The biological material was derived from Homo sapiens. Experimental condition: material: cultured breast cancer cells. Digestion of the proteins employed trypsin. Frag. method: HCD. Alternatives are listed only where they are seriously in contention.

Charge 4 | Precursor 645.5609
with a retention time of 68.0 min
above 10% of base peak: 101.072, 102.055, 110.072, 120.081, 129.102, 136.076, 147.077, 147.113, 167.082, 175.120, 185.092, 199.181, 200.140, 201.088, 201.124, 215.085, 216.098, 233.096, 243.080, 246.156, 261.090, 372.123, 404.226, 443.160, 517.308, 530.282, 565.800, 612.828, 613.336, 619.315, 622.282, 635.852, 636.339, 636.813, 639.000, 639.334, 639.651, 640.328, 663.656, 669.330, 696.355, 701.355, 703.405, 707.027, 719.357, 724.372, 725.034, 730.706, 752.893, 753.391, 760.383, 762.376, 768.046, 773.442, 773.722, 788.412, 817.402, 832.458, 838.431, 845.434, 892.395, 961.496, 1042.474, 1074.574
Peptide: EMEAIRTDNQNFASQLREAEAR
Estimated confidence: very high
Intensity explained: 53%; Bond coverage: 12 of 21; Neutral mass: 2578.214 Da; Order not shown by the fragments: E1-M2, R6-D8, S14-E20
Assigned peaks: 101.07 (Q immonium), 102.06 (a(1)+), 120.08 (F immonium), 175.12 (y(1)+), 201.09 (internal-EA), 216.10 (internal-SQ), 233.10 (a(2)+), 243.08 (b(2)-H2O+), 246.16 (y(2)+), 261.09 (b(2)+), 372.12 (b(3)-H2O+), 443.16 (b(4)-H2O+), 530.28 (y(9)++), 565.80 (y(10)++), 639.33 (y(11)++), 669.33 (y(17)+++), 696.36 (y(12)++), 707.03 (y(18)+++), 730.71 (y(19)+++), 760.38 (y(13)++), 773.72 (y(20)+++), 817.40 (y(14)++), 1042.47 (b(9)-H2O+)